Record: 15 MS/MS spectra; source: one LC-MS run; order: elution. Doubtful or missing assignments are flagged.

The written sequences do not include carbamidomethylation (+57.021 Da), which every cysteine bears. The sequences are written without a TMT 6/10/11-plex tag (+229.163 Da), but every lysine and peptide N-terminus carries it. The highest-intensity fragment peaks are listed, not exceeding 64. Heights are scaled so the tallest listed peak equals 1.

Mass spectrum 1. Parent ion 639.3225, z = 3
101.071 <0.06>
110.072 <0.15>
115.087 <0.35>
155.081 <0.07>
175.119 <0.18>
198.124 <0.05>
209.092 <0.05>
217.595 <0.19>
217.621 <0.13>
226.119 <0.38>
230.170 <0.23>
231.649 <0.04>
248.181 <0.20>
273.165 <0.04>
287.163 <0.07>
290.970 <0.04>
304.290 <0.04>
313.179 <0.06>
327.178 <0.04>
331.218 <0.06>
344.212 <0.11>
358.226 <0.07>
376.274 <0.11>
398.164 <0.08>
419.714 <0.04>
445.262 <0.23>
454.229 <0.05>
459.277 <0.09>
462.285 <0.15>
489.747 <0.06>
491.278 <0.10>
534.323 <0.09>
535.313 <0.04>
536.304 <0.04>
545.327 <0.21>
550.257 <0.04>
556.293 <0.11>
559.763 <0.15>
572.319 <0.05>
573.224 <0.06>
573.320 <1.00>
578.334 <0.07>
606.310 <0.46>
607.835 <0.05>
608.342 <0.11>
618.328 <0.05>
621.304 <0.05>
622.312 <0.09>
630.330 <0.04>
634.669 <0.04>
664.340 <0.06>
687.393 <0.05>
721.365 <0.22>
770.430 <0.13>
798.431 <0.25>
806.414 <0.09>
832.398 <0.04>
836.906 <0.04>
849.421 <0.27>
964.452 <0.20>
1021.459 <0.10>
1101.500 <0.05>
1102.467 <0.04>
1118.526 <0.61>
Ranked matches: {"TNQPQPGN(deam)QGPQTYR": "98%"}
Calculated mass: 1914.9387 Da
Share of listed intensity explained: 55%
Cleavages seen: 10 of 14
Measured neutral mass: 1914.946 Da
Order not fixed by the main ion series: P4-Q5, P11-Y14
Matched peaks: 573.320 (b3); 1118.526 (y10); 226.119 (internal QP); 849.421 (y7); 798.431 (b5); 230.170 (tag ion); 445.262 (b2); 721.365 (y6); 545.327 (a3); 964.452 (y8); 175.119 (y1); 559.763 (y10^2); 556.293 (b3-17); 1021.459 (y9); 398.164 (internal QPGN(deam)); 155.081 (internal PG); 664.340 (y5); 101.071 (Q immonium); 331.218 (b1); 198.124 (internal QP-28); 1101.500 (y10-17); 832.398 (y7-17); 550.257 (y4-17)

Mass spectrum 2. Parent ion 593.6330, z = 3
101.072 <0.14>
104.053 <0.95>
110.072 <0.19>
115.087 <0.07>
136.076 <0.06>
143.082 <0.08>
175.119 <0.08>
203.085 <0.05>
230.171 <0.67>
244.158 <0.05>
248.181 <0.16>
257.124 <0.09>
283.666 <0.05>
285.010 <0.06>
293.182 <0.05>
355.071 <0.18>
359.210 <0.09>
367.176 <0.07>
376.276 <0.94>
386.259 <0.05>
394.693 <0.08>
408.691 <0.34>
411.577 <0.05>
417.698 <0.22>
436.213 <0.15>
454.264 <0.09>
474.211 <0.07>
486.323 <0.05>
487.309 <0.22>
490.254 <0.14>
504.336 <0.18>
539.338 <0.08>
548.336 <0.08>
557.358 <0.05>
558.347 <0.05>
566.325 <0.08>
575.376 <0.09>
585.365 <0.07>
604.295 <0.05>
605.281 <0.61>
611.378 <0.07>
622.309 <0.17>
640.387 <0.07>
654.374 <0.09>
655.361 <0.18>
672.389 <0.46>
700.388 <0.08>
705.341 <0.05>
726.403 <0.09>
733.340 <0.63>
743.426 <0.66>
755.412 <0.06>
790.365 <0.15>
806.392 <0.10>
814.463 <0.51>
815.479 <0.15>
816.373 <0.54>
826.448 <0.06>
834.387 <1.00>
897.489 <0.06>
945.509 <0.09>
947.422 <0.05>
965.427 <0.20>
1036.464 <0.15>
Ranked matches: unknown
Measured neutral mass: 1777.877 Da

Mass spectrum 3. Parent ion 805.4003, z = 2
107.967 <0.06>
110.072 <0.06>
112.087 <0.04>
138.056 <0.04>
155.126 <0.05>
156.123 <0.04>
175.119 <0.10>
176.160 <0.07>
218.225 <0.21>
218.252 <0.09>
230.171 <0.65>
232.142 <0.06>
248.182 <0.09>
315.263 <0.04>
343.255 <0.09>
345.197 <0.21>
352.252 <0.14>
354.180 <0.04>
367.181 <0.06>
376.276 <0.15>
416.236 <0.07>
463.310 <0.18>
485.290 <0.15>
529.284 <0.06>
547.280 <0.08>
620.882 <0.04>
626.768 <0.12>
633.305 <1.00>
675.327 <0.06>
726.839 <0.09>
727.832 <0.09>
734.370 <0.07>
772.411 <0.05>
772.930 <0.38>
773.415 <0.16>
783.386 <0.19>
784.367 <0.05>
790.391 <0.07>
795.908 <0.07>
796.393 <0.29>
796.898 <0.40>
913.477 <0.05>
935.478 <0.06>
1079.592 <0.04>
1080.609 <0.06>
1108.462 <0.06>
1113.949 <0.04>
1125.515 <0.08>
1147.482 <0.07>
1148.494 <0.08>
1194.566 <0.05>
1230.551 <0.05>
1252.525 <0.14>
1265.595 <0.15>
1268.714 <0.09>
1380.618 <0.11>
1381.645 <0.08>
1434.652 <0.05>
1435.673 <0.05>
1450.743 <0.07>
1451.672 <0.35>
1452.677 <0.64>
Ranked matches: {"DAMQYASESK plus a sodium ion in place of a proton (+21.982 Da), site not determined": "90%"}
Measured neutral mass: 1608.786 Da
Matched peaks: 633.305 (y9^2); 230.171 (tag ion); 796.898 (precursor-17^2); 796.393 (precursor-18^2); 345.197 (b1); 463.310 (y2); 1265.595 (y9); 376.276 (y1); 1148.494 (b8 iso1); 547.280 (b3); 416.236 (b2); 1147.482 (b8); 675.327 (b4); 935.478 (y6); 1194.566 (y8); 772.411 (y5)

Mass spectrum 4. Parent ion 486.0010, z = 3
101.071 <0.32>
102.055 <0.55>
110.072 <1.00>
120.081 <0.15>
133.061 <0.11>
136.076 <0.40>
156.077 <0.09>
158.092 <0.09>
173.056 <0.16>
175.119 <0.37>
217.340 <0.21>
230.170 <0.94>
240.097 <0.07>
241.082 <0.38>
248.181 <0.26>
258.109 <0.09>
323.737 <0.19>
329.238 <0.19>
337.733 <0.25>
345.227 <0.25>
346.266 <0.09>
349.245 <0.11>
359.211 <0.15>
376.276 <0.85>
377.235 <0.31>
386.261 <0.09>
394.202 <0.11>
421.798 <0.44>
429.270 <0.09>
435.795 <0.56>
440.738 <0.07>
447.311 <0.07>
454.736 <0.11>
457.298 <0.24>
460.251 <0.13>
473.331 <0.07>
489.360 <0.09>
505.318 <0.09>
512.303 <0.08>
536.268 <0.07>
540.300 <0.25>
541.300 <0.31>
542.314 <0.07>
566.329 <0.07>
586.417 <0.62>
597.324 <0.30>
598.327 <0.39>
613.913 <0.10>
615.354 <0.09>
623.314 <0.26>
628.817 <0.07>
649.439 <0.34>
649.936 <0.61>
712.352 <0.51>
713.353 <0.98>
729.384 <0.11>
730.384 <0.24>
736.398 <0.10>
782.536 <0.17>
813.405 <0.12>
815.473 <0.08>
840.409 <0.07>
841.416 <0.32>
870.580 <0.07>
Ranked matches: {"SKPVPLK": "60%"}
Measured neutral mass: 1454.981 Da
Matched peaks: 230.170 (tag ion); 376.276 (y1); 586.417 (y3); 435.795 (b4^2); 337.733 (b2^2); 782.536 (y5); 489.360 (y2); 386.261 (b3^2); 870.580 (b4)

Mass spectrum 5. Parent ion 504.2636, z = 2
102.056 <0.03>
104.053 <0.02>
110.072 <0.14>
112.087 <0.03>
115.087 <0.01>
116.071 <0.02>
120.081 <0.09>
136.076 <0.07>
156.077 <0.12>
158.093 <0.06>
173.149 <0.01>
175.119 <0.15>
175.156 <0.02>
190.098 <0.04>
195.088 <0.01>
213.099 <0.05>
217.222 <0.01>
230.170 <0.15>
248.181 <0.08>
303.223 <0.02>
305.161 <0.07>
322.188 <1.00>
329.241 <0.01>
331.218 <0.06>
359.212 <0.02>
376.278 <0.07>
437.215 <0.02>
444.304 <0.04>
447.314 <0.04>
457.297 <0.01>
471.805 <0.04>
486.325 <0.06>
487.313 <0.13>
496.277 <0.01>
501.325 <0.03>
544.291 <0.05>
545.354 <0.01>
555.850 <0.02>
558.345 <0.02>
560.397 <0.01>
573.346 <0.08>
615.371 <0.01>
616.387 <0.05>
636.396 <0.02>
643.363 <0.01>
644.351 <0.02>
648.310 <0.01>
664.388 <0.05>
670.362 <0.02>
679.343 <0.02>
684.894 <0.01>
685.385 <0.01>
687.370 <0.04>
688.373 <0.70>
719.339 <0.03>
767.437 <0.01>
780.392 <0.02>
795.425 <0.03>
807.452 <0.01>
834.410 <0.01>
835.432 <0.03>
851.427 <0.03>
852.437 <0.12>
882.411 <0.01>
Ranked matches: {"LGTYMGH": "45%"}
Measured neutral mass: 1006.513 Da
Matched peaks: 230.170 (tag ion); 110.072 (H immonium); 156.077 (y1); 136.076 (Y immonium); 213.099 (y2); 664.388 (b4); 501.325 (b3); 795.425 (b5); 104.053 (M immonium); 636.396 (a4); 195.088 (y2-18); 767.437 (a5)

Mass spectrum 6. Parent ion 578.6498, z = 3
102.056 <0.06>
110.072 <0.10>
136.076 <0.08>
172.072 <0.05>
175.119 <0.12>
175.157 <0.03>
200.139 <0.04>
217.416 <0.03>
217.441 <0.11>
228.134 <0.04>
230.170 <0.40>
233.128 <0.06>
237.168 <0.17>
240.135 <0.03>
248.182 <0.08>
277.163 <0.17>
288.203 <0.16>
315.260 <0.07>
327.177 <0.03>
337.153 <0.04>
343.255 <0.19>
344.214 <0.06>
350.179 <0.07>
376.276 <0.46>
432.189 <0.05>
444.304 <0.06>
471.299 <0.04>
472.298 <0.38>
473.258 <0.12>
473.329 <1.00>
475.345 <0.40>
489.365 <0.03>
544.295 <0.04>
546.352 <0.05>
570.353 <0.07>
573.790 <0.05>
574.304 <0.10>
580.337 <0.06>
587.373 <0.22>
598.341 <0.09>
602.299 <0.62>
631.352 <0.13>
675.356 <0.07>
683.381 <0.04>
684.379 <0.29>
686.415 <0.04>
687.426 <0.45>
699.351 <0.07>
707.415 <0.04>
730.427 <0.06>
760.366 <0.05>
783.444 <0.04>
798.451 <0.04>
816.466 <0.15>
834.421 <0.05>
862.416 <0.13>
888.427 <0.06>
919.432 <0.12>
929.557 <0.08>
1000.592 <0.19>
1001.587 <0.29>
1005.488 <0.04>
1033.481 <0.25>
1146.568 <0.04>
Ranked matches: {"NEEPYGNLNPK picked at isotope +1": "99%"}
Calculated mass: 1731.9197 Da
Share of listed intensity explained: 48%
Cleavages seen: 10 of 10
Measured neutral mass: 1732.928 Da (M+1 peak)
Order not fixed by the main ion series: none
Matched peaks: 473.329 (y2); 602.299 (b3); 376.276 (y1); 230.170 (tag ion); 1033.481 (b7); 587.373 (y3); 237.168 (y2^2); 862.416 (b5); 919.432 (b6); 473.258 (b2); 574.304 (a3); 136.076 (Y immonium); 699.351 (b4); 344.214 (b1); 102.056 (E immonium); 432.189 (internal PYGN); 172.072 (internal GN); 834.421 (a5); 228.134 (internal NL); 1005.488 (a7); 200.139 (internal NL-28); 1146.568 (b8)

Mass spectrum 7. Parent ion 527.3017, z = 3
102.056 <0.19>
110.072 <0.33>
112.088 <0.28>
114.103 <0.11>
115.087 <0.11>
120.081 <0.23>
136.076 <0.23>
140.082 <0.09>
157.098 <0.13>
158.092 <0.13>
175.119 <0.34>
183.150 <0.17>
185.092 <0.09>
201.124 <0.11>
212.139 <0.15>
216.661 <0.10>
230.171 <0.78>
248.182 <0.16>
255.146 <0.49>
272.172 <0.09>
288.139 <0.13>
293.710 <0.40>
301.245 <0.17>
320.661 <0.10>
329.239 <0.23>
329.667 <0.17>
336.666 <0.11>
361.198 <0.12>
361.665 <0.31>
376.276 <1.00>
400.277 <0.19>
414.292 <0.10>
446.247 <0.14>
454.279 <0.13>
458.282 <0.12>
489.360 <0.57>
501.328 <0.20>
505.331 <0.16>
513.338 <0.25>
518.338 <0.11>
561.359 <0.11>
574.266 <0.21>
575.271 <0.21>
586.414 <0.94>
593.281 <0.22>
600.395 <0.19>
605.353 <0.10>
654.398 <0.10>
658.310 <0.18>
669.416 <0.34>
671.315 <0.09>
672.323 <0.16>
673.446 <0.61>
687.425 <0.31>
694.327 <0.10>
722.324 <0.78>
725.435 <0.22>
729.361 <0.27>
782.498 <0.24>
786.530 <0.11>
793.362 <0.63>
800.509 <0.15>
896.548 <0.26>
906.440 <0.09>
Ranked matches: {"ESM(ox)EAISPLK picked at isotope +1": "99%"}
Calculated mass: 1577.8740 Da
Share of listed intensity explained: 45%
Cleavages seen: 8 of 9
Measured neutral mass: 1578.883 Da (M+1 peak)
Order not fixed by the main ion series: E1-S2
Matched peaks: 376.276 (y1); 586.414 (y3); 230.171 (tag ion); 722.324 (b4); 793.362 (b5); 673.446 (y4); 489.360 (y2); 293.710 (y3^2); 729.361 (b5-64); 593.281 (b3); 575.271 (b3-18); 102.056 (E immonium); 446.247 (b2); 786.530 (y5); 694.327 (a4); 906.440 (b6)

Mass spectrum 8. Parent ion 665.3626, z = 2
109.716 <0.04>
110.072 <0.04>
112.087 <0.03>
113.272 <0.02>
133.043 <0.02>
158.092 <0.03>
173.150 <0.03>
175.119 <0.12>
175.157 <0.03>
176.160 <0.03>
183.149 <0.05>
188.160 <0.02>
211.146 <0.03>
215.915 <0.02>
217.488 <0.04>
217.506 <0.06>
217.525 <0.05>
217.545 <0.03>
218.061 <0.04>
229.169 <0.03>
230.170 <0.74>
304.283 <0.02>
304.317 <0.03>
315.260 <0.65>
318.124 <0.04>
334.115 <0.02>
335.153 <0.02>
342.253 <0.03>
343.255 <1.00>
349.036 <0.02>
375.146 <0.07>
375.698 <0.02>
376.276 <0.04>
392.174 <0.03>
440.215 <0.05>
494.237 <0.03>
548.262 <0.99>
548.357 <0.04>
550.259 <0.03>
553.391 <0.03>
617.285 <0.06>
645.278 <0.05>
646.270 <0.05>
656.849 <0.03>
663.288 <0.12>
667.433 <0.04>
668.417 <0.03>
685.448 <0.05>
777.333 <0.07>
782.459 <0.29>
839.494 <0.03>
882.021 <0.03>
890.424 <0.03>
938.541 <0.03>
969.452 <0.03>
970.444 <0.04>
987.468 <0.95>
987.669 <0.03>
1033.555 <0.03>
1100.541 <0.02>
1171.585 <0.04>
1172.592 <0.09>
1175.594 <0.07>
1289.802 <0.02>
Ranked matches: {"IPLNN(deam)GVGCR": "99%"}
Calculated mass: 1328.7074 Da
Share of listed intensity explained: 82%
Cleavages seen: 9 of 9
Measured neutral mass: 1328.711 Da
Order not fixed by the main ion series: none
Matched peaks: 343.255 (b1); 548.262 (y5); 987.468 (y9); 230.170 (tag ion); 315.260 (a1); 782.459 (b5); 663.288 (y6); 175.119 (y1); 375.146 (y3-17); 777.333 (y7); 440.215 (internal PLNN(deam)); 183.149 (internal PL-28); 646.270 (y6-17); 667.433 (b4); 970.444 (y9-17); 318.124 (y2-17); 218.061 (internal GC); 656.849 (precursor-17^2); 211.146 (internal PL); 494.237 (y9^2); 553.391 (b3); 112.087 (R-17 immonium); 839.494 (b6); 158.092 (y1-17); 938.541 (b7); 890.424 (y8); 392.174 (y3); 335.153 (y2); 133.043 (C(cam) immonium)

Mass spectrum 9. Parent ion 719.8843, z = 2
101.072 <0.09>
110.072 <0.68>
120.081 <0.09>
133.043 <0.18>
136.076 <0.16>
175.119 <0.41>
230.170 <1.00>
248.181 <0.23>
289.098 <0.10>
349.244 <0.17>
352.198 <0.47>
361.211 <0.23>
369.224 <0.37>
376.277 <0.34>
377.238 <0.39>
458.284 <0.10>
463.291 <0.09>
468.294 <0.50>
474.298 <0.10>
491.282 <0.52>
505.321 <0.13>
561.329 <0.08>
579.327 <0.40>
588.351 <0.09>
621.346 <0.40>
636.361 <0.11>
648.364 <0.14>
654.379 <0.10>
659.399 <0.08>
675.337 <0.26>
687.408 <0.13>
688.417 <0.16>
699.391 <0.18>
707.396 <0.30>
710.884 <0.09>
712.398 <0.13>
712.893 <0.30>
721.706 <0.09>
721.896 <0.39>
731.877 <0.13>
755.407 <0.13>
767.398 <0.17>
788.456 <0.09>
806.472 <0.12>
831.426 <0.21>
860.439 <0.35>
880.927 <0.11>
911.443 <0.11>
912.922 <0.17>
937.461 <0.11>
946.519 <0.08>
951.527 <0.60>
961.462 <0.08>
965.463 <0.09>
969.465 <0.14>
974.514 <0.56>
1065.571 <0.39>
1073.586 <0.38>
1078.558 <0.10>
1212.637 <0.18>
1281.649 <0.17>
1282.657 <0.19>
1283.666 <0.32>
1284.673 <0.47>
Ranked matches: {"MLSSPDYQIR": "80%"}
Measured neutral mass: 1437.754 Da
Matched peaks: 230.170 (tag ion); 175.119 (y1); 579.327 (y4); 860.439 (b6); 361.211 (b1); 136.076 (Y immonium); 648.364 (b4); 474.298 (b2); 1078.558 (y9); 965.463 (y8); 101.072 (Q immonium); 710.884 (precursor-18^2); 561.329 (b3)

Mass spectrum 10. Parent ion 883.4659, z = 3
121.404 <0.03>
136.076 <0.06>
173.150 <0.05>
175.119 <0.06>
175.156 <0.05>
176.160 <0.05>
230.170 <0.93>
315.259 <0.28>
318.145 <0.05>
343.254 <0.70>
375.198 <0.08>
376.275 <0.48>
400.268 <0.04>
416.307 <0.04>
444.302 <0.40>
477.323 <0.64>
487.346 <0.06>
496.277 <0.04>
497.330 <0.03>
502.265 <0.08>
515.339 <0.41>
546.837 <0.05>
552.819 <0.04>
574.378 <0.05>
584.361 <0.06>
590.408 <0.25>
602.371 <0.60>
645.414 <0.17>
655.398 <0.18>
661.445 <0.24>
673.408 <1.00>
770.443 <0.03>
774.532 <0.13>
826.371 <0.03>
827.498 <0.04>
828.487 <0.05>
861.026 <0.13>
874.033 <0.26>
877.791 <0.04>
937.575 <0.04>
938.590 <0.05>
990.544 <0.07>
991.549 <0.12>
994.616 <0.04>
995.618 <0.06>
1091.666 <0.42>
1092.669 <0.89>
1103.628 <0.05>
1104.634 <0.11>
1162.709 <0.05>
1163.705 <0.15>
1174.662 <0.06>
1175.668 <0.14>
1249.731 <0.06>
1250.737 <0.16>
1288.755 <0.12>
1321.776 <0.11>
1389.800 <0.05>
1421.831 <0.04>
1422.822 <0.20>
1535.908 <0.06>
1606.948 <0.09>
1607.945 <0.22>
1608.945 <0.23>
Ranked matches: none found
Measured neutral mass: 2647.376 Da

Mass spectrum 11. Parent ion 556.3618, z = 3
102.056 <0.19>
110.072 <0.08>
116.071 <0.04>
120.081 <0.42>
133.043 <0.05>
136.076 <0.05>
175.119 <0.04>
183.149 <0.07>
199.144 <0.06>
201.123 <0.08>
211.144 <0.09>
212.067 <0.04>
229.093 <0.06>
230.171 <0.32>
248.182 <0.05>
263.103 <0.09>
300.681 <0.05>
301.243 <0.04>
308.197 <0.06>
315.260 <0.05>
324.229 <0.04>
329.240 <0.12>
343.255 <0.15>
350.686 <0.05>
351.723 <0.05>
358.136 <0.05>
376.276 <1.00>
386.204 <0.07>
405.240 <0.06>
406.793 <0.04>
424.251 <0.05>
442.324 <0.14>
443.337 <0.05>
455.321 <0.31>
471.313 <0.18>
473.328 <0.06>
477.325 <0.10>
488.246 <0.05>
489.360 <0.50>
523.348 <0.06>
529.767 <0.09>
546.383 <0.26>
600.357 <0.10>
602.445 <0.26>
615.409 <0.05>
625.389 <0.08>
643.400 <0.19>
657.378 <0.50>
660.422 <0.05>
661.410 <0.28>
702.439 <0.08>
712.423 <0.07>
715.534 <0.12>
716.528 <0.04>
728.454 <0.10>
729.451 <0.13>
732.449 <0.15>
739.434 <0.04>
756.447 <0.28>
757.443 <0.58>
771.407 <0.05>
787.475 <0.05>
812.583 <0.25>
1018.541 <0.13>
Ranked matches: {"VLNSNPPLIIK picked at isotope +1": "99%"}
Calculated mass: 1665.0595 Da
Share of listed intensity explained: 50%
Cleavages seen: 9 of 10
Measured neutral mass: 1666.064 Da (M+1 peak)
Order not fixed by the main ion series: N3-S4
Matched peaks: 376.276 (y1); 757.443 (b5); 489.360 (y2); 230.171 (tag ion); 455.321 (y6^2); 602.445 (y3); 812.583 (y5); 643.400 (b4); 442.324 (b2); 729.451 (a5); 329.240 (b1); 715.534 (y4); 211.144 (internal PL); 625.389 (b4-18); 183.149 (internal PL-28); 308.197 (internal PPL); 615.409 (a4); 660.422 (y10-18^2); 301.243 (a1); 406.793 (y5^2); 739.434 (b5-18); 324.229 (internal PLI)

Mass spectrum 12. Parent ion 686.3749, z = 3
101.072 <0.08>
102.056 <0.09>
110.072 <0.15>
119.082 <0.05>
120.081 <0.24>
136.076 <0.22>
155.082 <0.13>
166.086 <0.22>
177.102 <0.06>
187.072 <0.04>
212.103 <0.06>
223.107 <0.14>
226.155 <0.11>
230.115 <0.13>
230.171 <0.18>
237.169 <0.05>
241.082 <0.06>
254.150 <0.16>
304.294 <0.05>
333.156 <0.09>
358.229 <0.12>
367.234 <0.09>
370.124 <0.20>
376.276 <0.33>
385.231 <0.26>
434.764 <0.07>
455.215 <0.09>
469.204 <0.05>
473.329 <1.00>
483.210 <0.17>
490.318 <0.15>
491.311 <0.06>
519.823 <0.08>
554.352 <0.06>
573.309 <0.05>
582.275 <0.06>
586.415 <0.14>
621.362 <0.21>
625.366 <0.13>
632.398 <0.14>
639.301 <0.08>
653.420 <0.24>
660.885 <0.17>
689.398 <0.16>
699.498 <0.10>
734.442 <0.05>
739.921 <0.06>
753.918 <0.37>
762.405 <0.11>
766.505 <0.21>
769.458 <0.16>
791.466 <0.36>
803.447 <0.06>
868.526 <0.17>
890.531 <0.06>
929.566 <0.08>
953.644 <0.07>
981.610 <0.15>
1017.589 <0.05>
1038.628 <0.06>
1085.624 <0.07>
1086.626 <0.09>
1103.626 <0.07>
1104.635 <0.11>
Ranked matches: {"VVGFHVLGPNAGEVTQGF": "99%"}
Calculated mass: 2056.0945 Da
Share of listed intensity explained: 38%
Cleavages seen: 12 of 17
Measured neutral mass: 2056.103 Da
Order not fixed by the main ion series: V1-F4, P9-N10, T15-Q16
Matched peaks: 753.918 (b13^2); 385.231 (b5^2); 120.081 (F immonium); 166.086 (y1); 230.171 (tag ion); 868.526 (b6); 660.885 (b11^2); 769.458 (b5); 689.398 (b12^2); 110.072 (H immonium); 981.610 (b7); 632.398 (b4); 223.107 (y2); 625.366 (b10^2); 367.234 (internal VLGP); 102.056 (E immonium); 333.156 (y3-18); 519.823 (b8^2); 101.072 (Q immonium); 434.764 (b6^2); 1038.628 (b8); 803.447 (b14^2); 491.311 (b7^2); 469.204 (internal PNAGE)

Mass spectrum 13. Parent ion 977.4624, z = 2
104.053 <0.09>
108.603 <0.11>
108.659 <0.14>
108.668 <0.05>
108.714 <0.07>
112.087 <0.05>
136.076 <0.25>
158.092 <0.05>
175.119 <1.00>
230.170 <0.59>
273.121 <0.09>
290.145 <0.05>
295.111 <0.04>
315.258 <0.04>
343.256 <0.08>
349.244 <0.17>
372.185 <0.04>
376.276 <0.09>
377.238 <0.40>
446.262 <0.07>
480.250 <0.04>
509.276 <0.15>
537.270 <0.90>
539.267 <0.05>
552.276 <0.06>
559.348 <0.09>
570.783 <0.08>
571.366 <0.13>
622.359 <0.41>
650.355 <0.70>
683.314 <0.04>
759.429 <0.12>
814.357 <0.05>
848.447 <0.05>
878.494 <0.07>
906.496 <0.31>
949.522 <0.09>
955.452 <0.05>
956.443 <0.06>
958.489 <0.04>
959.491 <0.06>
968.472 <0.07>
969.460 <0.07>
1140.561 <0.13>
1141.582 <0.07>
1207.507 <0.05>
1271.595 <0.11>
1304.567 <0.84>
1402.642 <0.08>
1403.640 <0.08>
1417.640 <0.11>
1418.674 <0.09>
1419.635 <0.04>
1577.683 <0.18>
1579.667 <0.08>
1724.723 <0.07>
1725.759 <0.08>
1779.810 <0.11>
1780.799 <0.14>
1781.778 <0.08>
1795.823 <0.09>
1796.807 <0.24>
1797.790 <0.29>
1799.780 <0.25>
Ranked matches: {"FCIPTEYMMYVDR": "99%"}
Calculated mass: 1952.9038 Da
Share of listed intensity explained: 68%
Cleavages seen: 10 of 12
Measured neutral mass: 1952.910 Da
Order not fixed by the main ion series: E6-Y7, Y10-V11
Matched peaks: 175.119 (y1); 537.270 (b2); 1304.567 (y10); 650.355 (b3); 230.170 (tag ion); 622.359 (a3); 377.238 (b1); 136.076 (Y immonium); 1577.683 (y12); 349.244 (a1); 509.276 (a2); 1780.799 (b12 iso1); 1140.561 (b7); 1779.810 (b12); 1417.640 (y11); 1271.595 (b8); 273.121 (y2-17); 104.053 (M immonium); 1403.640 (b9 iso1); 1402.642 (b9); 552.276 (y4); 959.491 (b6-18); 848.447 (b5); 112.087 (R-17 immonium); 1207.507 (y9); 814.357 (y6); 290.145 (y2); 158.092 (y1-17); 372.185 (y3-17); 683.314 (y5); 295.111 (internal YM)

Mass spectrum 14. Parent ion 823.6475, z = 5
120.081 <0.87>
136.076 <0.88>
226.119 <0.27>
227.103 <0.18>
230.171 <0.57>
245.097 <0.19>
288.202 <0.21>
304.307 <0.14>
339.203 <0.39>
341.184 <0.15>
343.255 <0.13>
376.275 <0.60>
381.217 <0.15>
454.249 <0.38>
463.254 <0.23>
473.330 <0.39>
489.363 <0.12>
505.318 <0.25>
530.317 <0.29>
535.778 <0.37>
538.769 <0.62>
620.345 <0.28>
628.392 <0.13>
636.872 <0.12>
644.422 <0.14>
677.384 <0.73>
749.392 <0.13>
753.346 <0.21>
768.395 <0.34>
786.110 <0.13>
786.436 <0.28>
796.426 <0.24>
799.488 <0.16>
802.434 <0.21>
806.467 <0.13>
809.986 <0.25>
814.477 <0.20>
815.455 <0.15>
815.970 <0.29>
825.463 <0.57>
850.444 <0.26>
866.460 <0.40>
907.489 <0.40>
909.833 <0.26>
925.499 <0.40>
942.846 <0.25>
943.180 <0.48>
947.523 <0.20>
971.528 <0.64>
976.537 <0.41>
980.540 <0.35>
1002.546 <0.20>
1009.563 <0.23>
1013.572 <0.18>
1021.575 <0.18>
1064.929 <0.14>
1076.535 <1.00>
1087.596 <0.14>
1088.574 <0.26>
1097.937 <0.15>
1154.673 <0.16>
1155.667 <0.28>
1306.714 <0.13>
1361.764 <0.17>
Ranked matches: no confident match
Measured neutral mass: 4113.201 Da

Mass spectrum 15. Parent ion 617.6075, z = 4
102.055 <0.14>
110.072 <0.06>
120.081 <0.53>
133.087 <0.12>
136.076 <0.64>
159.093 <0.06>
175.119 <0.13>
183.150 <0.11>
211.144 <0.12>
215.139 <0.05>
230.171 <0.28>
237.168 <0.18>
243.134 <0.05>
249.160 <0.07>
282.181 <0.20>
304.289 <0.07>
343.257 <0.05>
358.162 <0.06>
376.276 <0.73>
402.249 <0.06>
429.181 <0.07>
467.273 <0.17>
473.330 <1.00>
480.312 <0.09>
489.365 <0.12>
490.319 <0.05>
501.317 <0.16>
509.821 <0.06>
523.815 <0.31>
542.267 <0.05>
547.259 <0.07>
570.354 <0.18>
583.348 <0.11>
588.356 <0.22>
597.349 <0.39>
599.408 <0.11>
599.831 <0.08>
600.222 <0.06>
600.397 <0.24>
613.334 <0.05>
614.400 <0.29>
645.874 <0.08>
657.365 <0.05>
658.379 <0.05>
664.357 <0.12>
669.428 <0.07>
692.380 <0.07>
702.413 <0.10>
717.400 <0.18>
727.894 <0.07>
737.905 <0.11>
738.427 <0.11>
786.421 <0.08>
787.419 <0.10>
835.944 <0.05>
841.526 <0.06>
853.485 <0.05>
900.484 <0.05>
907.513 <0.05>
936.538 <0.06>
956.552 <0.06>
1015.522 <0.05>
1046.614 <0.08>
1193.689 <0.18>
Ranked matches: {"LHPLNELFPLAYIEDPK": "99%"}
Calculated mass: 2466.3928 Da
Share of listed intensity explained: 63%
Cleavages seen: 11 of 16
Measured neutral mass: 2466.401 Da
Order not fixed by the main ion series: P3-E6, A11-I13
Matched peaks: 473.330 (y2); 376.276 (y1); 136.076 (Y immonium); 120.081 (F immonium); 597.349 (b8^2); 523.815 (b7^2); 230.171 (tag ion); 588.356 (y3); 282.181 (internal PLA); 1193.689 (b8); 717.400 (y4); 237.168 (y2^2); 467.273 (b6^2); 102.055 (E immonium); 211.144 (internal PL); 183.150 (internal PL-28); 702.413 (b10^2); 480.312 (b2); 1046.614 (b7); 645.874 (b9^2); 358.162 (internal IED); 110.072 (H immonium); 215.139 (internal EL-28); 243.134 (internal EL); 343.257 (b1)

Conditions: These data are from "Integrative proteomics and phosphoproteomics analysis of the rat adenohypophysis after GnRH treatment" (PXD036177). The sample derives from Rattus norvegicus. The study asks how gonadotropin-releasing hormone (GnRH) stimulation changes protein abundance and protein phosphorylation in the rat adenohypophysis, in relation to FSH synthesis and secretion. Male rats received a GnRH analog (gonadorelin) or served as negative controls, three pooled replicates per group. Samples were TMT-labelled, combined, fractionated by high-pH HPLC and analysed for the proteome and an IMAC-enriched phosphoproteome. Recorded for this sample: material: adenohypophysis; multiplexed conditions: negative control and GnRH (gonadorelin) treated. Proteins were subjected to digestion with trypsin. Instrument and fragmentation method: Q Exactive HF, HCD.